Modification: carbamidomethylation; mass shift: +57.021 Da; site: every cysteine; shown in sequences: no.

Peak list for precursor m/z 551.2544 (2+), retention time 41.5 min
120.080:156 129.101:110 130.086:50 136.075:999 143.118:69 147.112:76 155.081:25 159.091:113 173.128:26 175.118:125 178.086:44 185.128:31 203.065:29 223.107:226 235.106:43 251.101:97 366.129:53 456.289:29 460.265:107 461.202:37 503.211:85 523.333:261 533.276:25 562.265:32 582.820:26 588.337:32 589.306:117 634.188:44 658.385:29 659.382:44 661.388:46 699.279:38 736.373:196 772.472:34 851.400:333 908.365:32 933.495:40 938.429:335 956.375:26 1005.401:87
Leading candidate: YSDFEWVR - 99%
Mods: none; Elemental formula: C52H68N12O15; Error: +1.4 ppm; Intensity explained: 69%; Bonds covered: 6 of 7; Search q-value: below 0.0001; Order not shown by the fragments: W6-V7
What each peak is: 175.12: y1+ +R; 460.27: y3+ +WV; 589.31: y4+ +E; 736.37: y5+ +F; 851.40: y6+ +D; 938.43: y7+ +S; 251.10: b2+ +YS; 366.13: b3+ +D; 461.20: y7-NH3++; 223.11: a2+; 203.07: internal SD; 562.27: internal FEWV; 120.08: immonium F; 136.08: immonium Y; 159.09: immonium W

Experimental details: Sampled organism(s): Caenorhabditis elegans. Recorded for this sample: material: embryos; treatment: heat stress (26 °C); extract: GFP-Trap immunoprecipitation. Digestion was done with trypsin. The instrument in this experiment was Orbitrap Exploris 480; ions were fragmented by HCD.